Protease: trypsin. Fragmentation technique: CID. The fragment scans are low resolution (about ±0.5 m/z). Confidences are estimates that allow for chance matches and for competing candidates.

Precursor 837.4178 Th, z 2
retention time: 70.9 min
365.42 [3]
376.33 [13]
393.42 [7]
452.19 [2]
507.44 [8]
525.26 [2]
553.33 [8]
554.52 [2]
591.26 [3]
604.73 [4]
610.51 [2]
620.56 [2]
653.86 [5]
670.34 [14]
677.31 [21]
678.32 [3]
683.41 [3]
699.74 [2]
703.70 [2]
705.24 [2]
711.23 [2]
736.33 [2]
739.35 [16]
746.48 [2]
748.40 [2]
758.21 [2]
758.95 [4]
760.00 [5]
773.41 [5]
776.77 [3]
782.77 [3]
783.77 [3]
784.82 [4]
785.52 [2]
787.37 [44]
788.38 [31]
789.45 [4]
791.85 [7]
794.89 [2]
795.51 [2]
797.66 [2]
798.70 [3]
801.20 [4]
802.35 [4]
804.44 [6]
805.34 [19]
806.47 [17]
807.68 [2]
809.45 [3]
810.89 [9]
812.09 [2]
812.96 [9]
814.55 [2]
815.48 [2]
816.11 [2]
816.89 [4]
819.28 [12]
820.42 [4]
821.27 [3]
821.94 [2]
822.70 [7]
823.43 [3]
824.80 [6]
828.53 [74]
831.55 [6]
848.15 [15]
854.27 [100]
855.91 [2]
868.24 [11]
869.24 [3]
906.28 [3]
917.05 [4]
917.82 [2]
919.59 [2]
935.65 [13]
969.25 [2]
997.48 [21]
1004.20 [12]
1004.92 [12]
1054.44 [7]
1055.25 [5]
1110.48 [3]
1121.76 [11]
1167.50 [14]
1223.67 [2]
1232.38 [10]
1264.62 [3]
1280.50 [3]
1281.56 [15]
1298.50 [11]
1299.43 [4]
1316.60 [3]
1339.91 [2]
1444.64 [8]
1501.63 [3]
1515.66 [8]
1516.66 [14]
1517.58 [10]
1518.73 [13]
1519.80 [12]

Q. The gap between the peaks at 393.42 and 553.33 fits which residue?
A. A difference of 159.91 is observed; it matches cysteine (C) with carbamidomethylation, residue mass 160.03.

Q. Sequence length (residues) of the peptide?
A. Its length is 10 residues.

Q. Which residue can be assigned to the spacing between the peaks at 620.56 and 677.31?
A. With a residue mass of 57.02, glycine (G) matches the gap of 56.75.

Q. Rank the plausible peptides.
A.
- [TMT6plex]-YC[Carbamidomethyl]GEEEGLMK[TMT6plex], 99%

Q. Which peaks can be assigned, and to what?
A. y1 = 376.33 | b1 = 393.42 | y2 = 507.44 | a2 = 525.26 | b2 = 553.33 | b2 M+1 = 554.52 | y3 = 620.56 | y4 = 677.31 | y4 M+1 = 678.32 | b4 = 739.35 | precursor-H2O++ = 828.53 | b5 = 868.24 | b5 M+1 = 869.24 | y6 = 935.65 | b6 = 997.48 | b7 = 1054.44 | b7 M+1 = 1055.25 | y8 = 1121.76 | b8 = 1167.50 | y9-NH3 = 1264.62 | b9-H2O = 1280.50 | y9 = 1281.56 | b9 = 1298.50 | b9 M+1 = 1299.43

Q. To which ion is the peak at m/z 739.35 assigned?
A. Ion: b4. m/z: 739.35. Corresponds to the first 4 residues (YCGE), charge 1+.

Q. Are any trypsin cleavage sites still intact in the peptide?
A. Missed cleavages: none.